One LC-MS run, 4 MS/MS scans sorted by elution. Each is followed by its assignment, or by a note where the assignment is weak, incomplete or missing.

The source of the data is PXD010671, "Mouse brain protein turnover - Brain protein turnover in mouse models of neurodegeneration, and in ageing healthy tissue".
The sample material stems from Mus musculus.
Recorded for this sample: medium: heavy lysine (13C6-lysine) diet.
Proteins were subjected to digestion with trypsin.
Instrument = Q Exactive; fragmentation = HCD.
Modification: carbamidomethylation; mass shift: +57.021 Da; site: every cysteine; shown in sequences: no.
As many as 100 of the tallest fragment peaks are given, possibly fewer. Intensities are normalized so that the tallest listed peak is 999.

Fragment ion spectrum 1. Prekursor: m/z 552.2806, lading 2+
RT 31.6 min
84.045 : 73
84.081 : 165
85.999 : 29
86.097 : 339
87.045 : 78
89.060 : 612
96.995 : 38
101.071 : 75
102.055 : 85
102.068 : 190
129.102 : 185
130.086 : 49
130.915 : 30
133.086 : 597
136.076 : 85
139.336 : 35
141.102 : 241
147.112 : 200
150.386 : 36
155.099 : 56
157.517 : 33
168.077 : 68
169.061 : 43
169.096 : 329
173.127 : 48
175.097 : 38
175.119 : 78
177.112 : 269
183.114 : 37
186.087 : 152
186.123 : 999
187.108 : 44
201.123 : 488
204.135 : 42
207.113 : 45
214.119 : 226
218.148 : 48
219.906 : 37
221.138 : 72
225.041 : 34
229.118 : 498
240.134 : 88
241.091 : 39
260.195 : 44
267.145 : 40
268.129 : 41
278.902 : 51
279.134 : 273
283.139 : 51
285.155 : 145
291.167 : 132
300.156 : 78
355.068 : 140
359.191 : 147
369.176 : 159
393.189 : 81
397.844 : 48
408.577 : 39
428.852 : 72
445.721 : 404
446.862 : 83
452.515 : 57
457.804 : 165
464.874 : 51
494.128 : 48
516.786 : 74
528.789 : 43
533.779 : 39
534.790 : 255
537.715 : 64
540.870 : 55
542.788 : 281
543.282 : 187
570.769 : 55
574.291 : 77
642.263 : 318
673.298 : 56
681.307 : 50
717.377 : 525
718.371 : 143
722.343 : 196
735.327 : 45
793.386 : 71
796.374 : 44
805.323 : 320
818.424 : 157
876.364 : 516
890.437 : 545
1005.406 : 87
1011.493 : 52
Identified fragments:
- y1, 147.112
- y2, 218.148
- y6, 722.343
- y7, 793.386
- y8, 890.437
- y8 2+, 445.721
- b2, 214.119
- y1-H2O, 129.102
- y1-NH3, 130.086
- y2-NH3, 201.123
- a2, 186.123
- internal PAN, 283.139
- E-H2O immonium, 84.045
- K-NH3 immonium, 84.081
- E immonium, 102.055
Best hit: NVPANFNEAK
Assignment confidence: 0.65
Next best: anything else 0.35
Another precursor seems to contribute: VEAYGCSYR (2+, m/z 552.74): y1 175.119, b2 229.118, b3 300.156, y5 642.263, y6 805.323, y7 876.364, y8 1005.406

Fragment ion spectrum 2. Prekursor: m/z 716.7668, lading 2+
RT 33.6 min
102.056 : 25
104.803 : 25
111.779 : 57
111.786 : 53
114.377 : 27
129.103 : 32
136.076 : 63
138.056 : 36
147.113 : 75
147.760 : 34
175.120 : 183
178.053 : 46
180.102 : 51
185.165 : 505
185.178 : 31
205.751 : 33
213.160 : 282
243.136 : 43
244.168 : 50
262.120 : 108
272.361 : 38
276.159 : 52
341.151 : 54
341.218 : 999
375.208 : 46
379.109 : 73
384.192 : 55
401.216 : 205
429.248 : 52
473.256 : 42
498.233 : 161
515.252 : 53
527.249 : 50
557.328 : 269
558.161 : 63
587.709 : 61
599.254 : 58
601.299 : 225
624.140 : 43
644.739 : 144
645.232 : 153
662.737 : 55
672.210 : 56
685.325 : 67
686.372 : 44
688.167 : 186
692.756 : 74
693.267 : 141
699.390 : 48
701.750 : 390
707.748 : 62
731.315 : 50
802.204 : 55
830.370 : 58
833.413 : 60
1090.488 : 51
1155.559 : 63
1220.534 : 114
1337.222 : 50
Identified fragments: none made
Best hit: no peptide assigned

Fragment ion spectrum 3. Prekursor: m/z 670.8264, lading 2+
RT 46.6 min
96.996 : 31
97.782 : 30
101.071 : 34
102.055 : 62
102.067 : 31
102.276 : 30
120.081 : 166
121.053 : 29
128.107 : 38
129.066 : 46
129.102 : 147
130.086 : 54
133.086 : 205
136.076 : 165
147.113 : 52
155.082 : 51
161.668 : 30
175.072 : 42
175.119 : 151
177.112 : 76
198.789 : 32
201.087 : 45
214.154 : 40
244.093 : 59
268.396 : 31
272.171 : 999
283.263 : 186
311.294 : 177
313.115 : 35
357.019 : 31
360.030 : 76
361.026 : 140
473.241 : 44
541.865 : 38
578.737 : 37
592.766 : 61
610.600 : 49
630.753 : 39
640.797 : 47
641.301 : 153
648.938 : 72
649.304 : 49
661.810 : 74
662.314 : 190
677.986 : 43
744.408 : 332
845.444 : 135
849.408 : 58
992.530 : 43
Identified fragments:
- y1, 175.119
- y2, 272.171
- y6, 744.408
- y7, 845.444
- y8, 992.530
- b2, 175.072
- b3-H2O, 244.093
- precursor-H2O 2+, 661.810
- precursor-NH3 2+, 662.314
- internal PFID, 473.241
- F immonium, 120.081
Best hit: SSSSFTPFIDPR
Assignment confidence: 0.85
Next best: anything else 0.15

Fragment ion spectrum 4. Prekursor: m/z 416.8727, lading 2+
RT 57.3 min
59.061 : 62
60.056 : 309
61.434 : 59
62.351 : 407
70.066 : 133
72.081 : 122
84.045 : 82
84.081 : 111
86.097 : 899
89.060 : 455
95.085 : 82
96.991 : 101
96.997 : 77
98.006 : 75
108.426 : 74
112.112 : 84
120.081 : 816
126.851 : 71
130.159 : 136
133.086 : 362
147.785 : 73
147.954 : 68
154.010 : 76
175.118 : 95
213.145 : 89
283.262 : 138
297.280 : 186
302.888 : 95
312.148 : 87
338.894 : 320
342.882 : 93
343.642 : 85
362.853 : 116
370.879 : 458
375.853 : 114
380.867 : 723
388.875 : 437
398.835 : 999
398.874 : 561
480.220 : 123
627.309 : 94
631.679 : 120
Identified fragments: none made
Best hit: no peptide assigned